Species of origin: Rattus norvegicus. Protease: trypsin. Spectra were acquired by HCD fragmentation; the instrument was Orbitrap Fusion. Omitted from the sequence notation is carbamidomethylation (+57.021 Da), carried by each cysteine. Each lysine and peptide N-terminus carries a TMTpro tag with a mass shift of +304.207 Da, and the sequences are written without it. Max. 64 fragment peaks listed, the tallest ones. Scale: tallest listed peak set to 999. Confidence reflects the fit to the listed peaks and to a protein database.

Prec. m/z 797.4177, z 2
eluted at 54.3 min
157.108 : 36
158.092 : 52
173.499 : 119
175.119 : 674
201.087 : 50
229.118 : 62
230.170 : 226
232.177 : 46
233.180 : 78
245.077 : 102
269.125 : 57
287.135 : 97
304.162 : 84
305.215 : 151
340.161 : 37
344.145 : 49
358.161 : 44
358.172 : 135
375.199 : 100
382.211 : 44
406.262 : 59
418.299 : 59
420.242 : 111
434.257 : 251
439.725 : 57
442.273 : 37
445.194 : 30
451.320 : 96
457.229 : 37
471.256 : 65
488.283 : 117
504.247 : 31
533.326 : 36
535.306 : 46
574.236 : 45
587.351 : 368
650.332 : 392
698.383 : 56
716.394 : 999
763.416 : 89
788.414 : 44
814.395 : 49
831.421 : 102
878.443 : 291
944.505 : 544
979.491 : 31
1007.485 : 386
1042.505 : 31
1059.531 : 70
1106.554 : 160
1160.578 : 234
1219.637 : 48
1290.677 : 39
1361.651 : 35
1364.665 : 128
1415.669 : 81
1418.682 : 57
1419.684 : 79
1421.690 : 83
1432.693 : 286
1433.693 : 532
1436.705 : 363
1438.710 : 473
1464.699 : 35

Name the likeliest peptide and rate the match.
ETDIDEVLAER
Confidence: 0.99

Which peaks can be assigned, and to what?
716.394  y6
175.119  y1
944.505  y8
650.332  b3
1007.485  b6
587.351  y5
878.443  b5
434.257  b1
1160.578  y10
1106.554  b7
305.215  intact tag
358.172  y3-NH3
488.283  y4
245.077  internal DE
831.421  y7
375.199  y3
287.135  y2-NH3
763.416  b4
304.162  y2
1059.531  y9
471.256  y4-NH3
229.118  internal DI
406.262  a1
698.383  y6-H2O
158.092  y1-NH3
201.087  internal AE
814.395  y7-NH3
344.145  internal DID
1219.637  b8
535.306  b2
358.161  internal IDE
788.414  p-H2O^2
1290.677  b9
457.229  internal IDEV
157.108  y1-H2O
979.491  a6
1042.505  y9-NH3
445.194  internal TDID

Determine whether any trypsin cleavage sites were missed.
Count: 0.

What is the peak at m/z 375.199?
The peak at m/z 375.199 is y3: the last 3 residues (AER), charge 1+.

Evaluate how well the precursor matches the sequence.
Theoretical m/z 797.4182; mass error -0.6 ppm.